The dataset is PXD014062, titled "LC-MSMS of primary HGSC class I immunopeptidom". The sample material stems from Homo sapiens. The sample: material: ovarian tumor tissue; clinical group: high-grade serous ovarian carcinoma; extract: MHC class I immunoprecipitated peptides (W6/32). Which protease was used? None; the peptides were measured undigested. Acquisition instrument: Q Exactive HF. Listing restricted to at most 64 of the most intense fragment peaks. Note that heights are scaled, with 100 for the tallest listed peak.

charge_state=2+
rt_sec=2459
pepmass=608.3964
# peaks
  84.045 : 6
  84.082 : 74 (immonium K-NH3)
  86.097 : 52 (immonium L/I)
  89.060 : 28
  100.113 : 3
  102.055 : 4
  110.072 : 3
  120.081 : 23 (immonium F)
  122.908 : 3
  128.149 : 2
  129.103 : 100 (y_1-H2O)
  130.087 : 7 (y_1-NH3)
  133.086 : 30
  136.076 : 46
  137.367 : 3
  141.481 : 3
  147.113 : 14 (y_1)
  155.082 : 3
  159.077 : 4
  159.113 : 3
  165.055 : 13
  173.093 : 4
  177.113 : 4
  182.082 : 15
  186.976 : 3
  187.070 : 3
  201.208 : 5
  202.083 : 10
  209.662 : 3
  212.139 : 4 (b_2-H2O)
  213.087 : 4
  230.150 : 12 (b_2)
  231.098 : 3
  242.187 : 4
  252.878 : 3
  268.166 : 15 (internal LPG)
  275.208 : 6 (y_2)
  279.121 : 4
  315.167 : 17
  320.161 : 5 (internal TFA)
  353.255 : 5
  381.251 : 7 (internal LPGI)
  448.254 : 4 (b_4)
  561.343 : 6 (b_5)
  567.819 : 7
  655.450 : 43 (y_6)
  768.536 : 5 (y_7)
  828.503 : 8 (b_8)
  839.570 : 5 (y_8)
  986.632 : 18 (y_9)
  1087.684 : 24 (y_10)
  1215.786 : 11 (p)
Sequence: KTFALPGIIKK, confident
Modified residues: none | Elemental formula: C59H102N14O13 | Monoisotopic mass: 1214.7751 Da | Error: +2.6 ppm | Share of listed intensity explained: 64% | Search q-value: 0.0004 | Protein's organism: Homo sapiens | Order not fixed by the main ion series: P6-I8